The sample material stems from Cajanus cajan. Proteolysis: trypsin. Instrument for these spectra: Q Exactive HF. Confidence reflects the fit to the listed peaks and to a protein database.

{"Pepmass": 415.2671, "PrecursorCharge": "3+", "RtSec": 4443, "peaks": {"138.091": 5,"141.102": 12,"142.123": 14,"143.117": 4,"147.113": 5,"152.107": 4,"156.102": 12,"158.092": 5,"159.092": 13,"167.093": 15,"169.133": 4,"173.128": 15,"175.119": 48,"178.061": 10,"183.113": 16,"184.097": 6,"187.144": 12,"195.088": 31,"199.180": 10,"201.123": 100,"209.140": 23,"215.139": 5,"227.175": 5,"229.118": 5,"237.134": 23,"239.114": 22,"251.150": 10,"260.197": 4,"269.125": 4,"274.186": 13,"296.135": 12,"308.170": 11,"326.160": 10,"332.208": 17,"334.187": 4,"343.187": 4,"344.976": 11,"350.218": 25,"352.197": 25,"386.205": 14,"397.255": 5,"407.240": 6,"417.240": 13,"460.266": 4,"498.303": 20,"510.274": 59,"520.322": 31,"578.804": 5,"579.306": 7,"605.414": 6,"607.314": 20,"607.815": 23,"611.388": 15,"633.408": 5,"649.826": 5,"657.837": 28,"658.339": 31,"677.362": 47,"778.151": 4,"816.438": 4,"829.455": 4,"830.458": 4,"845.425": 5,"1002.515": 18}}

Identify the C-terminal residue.
Lysine [K].

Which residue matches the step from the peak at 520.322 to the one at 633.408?
The step is 113.086; leucine or isoleucine (L/I) has residue mass 113.084 and matches it.

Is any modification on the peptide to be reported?
No modification to report.

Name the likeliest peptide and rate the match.
HVILGLLTHLK, probability 99%

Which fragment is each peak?
* 147.113 = y1
* 260.197 = y2
* 397.255 = y3
* 498.303 = y4
* 611.388 = y5
* 237.134 = b2
* 350.218 = b3
* 520.322 = b5
* 633.408 = b6
* 332.208 = b3-H2O
* 209.140 = a2
* 605.414 = a6

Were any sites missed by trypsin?
Zero.

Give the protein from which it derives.
Vacuolar cation/proton exchanger 4 (KK1_026833, A0A151S9E7), residues 183 to 193.

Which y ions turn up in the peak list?
y1, y2, y3, y4 and y5.

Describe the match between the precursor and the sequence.
Error -1.4 ppm vs. calculated m/z 415.2677.